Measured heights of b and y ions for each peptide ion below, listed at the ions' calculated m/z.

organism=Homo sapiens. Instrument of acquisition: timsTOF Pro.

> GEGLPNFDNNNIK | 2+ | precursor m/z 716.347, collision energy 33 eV
[
244.093=100 [b3]
357.177=61 [b4]
374.240=71 [y3]
488.283=58 [y4]
568.273=68 [b6]
602.326=47 [y5]
715.341=36 [b7]
717.353=76 [y6]
864.421=64 [y7]
944.411=44 [b9]
1075.517=72 [y9]
]

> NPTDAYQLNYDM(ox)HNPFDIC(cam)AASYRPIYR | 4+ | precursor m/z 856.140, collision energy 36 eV
[
212.103=47 [b2]
313.151=52 [b3]
428.178=25 [b4]
477.761=100 [y7^2+]
499.215=49 [b5]
548.799=62 [y9^2+]
662.278=45 [b6]
685.356=93 [y11^2+]
742.869=74 [y12^2+]
790.328=48 [b13^2+]
790.337=62 [b7]
816.404=63 [y13^2+]
847.349=67 [b14^2+]
864.930=93 [y14^2+]
903.421=30 [b8]
921.951=51 [y15^2+]
990.481=56 [y16^2+]
1096.590=6 [y9]
1121.512=44 [y18^2+]
1163.481=39 [b19^2+]
1203.044=35 [y19^2+]
]

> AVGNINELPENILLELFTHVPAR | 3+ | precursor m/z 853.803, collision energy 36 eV
[
342.177=49 [b4]
343.209=40 [y3]
414.230=72 [y7^2+]
442.277=100 [y4]
455.261=51 [b5]
569.304=50 [b6]
579.336=32 [y5]
648.377=30 [y11^2+]
680.384=25 [y6]
698.347=29 [b7]
811.431=79 [b8]
826.462=56 [y14^2+]
827.452=12 [y7]
874.988=37 [y15^2+]
931.530=22 [y16^2+]
940.536=28 [y8]
996.052=8 [y17^2+]
1053.073=31 [y18^2+]
1069.579=30 [y9]
1109.615=17 [y19^2+]
1182.663=13 [y10]
1195.147=44 [y21^2+]
1295.747=17 [y11]
]

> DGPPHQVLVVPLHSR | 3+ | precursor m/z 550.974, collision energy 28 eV
[
305.177=43 [y5^2+]
366.177=17 [b7^2+]
399.210=23 [y3]
422.719=42 [b8^2+]
472.253=30 [b9^2+]
504.220=17 [b5]
512.294=35 [y4]
521.788=33 [b10^2+]
609.347=100 [y5]
632.279=15 [b6]
695.385=15 [b13^2+]
708.415=22 [y6]
731.347=9 [b7]
807.484=24 [y7]
844.431=43 [b8]
920.568=14 [y8]
943.500=27 [b9]
1019.636=26 [y9]
1042.568=10 [b10]
1147.695=10 [y10]
]

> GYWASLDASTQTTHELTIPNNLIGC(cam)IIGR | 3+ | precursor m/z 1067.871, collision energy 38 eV
[
232.140=33 [y2]
345.224=19 [y3]
407.171=41 [b3]
451.268=39 [y8^2+]
458.309=22 [y4]
478.208=34 [b4]
565.241=22 [b5]
565.311=25 [y10^2+]
613.837=100 [y11^2+]
618.339=49 [y5]
670.379=78 [y12^2+]
675.361=55 [y6]
678.325=64 [b6]
720.903=23 [y13^2+]
777.445=32 [y14^2+]
788.445=62 [y7]
793.352=37 [b7]
824.866=44 [b15^2+]
864.389=18 [b8]
881.408=23 [b16^2+]
901.529=37 [y8]
910.496=26 [y16^2+]
931.931=40 [b17^2+]
951.421=33 [b9]
961.020=28 [y17^2+]
988.473=80 [b18^2+]
1011.544=60 [y18^2+]
1015.572=43 [y9]
1052.468=3 [b10]
1075.573=24 [y19^2+]
1126.097=23 [y20^2+]
1129.615=21 [y10]
1151.043=23 [b21^2+]
1169.613=33 [y21^2+]
1205.131=30 [y22^2+]
1207.585=27 [b22^2+]
1226.667=26 [y11]
1262.645=44 [y23^2+]
1264.127=39 [b23^2+]
1319.187=35 [y24^2+]
1339.751=11 [y12]
1362.703=15 [y25^2+]
1372.653=11 [b25^2+]
1398.221=10 [y26^2+]
1440.799=9 [y13]
1514.248=15 [b28^2+]
1553.883=13 [y14]
]

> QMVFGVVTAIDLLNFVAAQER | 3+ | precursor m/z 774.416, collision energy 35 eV
[
359.175=74 [b3]
432.220=25 [y3]
467.741=59 [y8^2+]
503.257=61 [y4]
524.283=62 [y9^2+]
574.294=46 [y5]
638.338=100 [y11^2+]
662.333=16 [b6]
673.363=18 [y6]
761.401=40 [b7]
820.431=33 [y7]
862.449=51 [b8]
934.474=44 [y8]
1046.570=5 [b10]
1047.558=69 [y9]
1275.669=19 [y11]
]

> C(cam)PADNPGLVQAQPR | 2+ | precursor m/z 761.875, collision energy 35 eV
[
258.091=67 [b2]
329.128=48 [b3]
444.155=36 [b4]
558.198=100 [b5]
599.326=83 [y5]
698.394=55 [y6]
811.478=42 [y7]
825.356=58 [b8]
868.500=58 [y8]
965.553=49 [y9]
1079.596=95 [y10]
1194.623=52 [y11]
]

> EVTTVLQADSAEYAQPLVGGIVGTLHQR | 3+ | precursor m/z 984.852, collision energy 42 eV
[
303.178=66 [y2]
330.166=77 [b3]
431.214=55 [b4]
530.282=99 [b5]
553.320=43 [y4]
568.830=86 [y11^2+]
643.366=48 [b6]
654.368=51 [y5]
673.899=100 [y13^2+]
711.390=51 [y6]
737.928=68 [y14^2+]
771.425=34 [b7]
773.447=60 [y15^2+]
810.458=82 [y7]
842.462=47 [b8]
919.500=78 [y17^2+]
955.018=37 [y18^2+]
957.489=19 [b9]
980.564=47 [y9]
998.534=76 [y19^2+]
1037.585=67 [y10]
1044.521=32 [b10]
1056.048=34 [y20^2+]
1091.566=92 [y21^2+]
1136.653=53 [y11]
1155.595=59 [y22^2+]
1212.138=31 [y23^2+]
1244.600=38 [b12]
1261.672=53 [y24^2+]
1312.196=29 [y25^2+]
1346.790=6 [y13]
1362.719=53 [y26^2+]
]

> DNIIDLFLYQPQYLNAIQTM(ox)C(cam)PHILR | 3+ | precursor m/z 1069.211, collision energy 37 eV
[
230.077=63 [b2]
343.161=51 [b3]
456.245=57 [b4]
571.272=18 [b5]
642.831=69 [y10^2+]
684.356=73 [b6]
831.425=100 [b7]
944.509=45 [b8]
986.001=88 [y16^2+]
1050.030=53 [y17^2+]
1107.572=58 [b9]
1131.562=54 [y18^2+]
1171.571=40 [y9]
1188.104=47 [y19^2+]
1235.631=22 [b10]
1375.693=34 [y22^2+]
]